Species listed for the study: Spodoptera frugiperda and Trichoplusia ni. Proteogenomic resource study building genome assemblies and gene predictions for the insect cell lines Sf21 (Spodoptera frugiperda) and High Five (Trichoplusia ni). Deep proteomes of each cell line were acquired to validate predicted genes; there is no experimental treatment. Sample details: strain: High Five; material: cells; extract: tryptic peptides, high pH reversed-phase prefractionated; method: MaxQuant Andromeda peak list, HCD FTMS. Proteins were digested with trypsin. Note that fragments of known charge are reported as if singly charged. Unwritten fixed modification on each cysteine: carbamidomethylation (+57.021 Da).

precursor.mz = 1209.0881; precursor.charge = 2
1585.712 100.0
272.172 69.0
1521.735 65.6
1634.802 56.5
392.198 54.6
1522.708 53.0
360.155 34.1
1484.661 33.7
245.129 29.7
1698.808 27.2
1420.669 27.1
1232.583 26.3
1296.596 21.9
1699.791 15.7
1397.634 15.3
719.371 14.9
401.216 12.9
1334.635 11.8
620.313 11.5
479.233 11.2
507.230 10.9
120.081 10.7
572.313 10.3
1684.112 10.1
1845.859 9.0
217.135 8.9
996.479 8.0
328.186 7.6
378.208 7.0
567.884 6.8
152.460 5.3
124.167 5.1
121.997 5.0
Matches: {"IVDPFFITSTGENYM(+15.99)SVVEPR": "almost certain, 99%"}
Chemical formula: C109H165N25O35S | Precursor mass error: -0.2 ppm | From protein: Myb-like protein W (LOC113493829, A0A7E5VHD0) | Measured neutral mass: 2416.162 Da | Residues the ladder does not order: I1-D3, P4-F5, G11-N13, Y14-V18, P20-R21
Labelled peaks: imm(F) = 120.081, int. PF-28 = 217.135, int. PF = 245.129, y2 = 272.172, b3 = 328.186, int. DPF = 360.155, int. PFF = 392.198, y3 = 401.216, b5 = 572.313, b6 = 719.371, y8 = 996.479, y11-64 = 1232.583, y11 = 1296.596, y12 = 1397.634, y13-64 = 1420.669, y13 = 1484.661, y14 = 1585.712, y15-64 = 1634.802, y15 = 1698.808, y16 = 1845.859